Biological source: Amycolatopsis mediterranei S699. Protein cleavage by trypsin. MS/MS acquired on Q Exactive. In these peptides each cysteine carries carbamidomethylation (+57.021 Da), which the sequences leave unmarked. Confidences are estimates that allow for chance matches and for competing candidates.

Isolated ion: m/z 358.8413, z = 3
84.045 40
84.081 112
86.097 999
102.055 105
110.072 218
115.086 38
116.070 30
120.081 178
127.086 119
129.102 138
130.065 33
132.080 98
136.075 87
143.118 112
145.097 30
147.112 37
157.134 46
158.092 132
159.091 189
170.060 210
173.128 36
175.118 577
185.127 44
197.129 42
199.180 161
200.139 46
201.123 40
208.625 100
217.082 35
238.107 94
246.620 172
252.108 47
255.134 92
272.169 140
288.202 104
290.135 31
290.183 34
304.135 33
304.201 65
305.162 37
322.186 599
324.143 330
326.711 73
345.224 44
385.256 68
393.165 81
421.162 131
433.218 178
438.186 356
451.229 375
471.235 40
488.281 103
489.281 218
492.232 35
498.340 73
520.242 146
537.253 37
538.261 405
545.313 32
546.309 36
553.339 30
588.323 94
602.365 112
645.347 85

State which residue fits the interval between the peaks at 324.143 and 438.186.
Spacing 114.043 -> asparagine (N), residue mass 114.043.

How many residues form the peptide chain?
8 residues.

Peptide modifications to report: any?
No reportable modification.

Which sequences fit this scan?
WHNVSEFR
Posterior probability: 99%
Also possible: nothing close

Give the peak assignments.
84.045 is immonium E-H2O, 102.055 is immonium E, 110.072 is immonium H, 120.081 is immonium F, 158.092 is y1-NH3, 159.091 is immonium W, 175.118 is y1, 217.082 is internal-SE, 252.108 is internal-HN, 304.135 is b5-NH3++, 305.162 is y2-NH3, 322.186 is y2, 324.143 is b2, 421.162 is b3-NH3, 433.218 is y3-H2O, 438.186 is b3, 451.229 is y3, 537.253 is b4, 538.261 is y4

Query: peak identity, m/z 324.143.
Identity of m/z 324.143: b2 - the first 2 residues (WH), charge 1+.

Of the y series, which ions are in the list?
y1, y2, y3 and y4.

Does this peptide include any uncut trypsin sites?
None.

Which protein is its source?
Polyketide cyclase/dehydrase (RAM_22755, A0A9R0U9U1), residues 51 to 58.